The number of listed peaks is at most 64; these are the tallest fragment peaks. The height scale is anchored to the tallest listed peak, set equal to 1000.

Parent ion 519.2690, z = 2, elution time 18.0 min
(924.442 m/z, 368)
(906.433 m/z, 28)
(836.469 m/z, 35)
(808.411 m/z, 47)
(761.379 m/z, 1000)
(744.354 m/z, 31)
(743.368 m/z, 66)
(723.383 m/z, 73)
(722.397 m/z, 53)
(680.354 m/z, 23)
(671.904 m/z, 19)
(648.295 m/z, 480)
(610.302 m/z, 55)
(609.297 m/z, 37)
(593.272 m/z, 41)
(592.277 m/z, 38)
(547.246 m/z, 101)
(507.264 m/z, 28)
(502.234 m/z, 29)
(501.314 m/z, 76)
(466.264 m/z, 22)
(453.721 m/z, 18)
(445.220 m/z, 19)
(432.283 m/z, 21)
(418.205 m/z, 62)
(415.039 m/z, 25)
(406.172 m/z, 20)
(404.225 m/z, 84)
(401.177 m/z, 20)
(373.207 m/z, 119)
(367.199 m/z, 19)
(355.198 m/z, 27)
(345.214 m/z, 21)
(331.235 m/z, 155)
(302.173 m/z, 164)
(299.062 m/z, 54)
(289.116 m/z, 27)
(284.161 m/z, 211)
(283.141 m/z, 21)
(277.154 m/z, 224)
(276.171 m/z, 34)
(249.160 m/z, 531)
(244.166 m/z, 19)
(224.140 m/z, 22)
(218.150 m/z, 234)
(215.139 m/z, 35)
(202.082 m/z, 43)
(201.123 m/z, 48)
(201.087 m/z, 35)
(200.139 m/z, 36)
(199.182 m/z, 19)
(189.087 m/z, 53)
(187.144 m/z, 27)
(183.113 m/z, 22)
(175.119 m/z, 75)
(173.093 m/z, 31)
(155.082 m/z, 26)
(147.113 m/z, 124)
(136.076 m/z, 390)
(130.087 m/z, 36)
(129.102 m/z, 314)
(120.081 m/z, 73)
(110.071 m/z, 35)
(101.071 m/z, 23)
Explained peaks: 175.12 = y_1, 418.21 = y_3, 547.25 = y_4, 648.30 = y_5, 761.38 = y_6, 924.44 = y_7, 277.15 = b_2, 401.18 = y_3-NH3, 743.37 = y_6-H2O, 744.35 = y_6-NH3, 906.43 = y_7-H2O, 453.72 = y_7-H2O^2, 249.16 = a_2, 187.14 = internal LT-CO, 215.14 = internal LT, 136.08 = imm Y
Peptide: IYLTENER (99%)
Modifications: none
Elemental formula: C45H72N12O16
Theoretical neutral mass: 1036.5189 Da
Precursor mass error: +4.4 ppm
Intensity explained: 55%
Bonds covered: 6 of 7
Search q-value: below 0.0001
Protein: Large ribosomal subunit assembly factor BipA (bipA, F0RG99)
Location: 586-593

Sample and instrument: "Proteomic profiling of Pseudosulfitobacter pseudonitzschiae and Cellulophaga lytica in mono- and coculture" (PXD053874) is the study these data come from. The study's record names Cellulophaga lytica and Pseudosulfitobacter pseudonitzschiae. Conditions of this sample: material: cells from agar colonies; medium: RMAR agar (1.2% agar). Digestion: trypsin. Instrument: Orbitrap Exploris 480; fragmentation: HCD.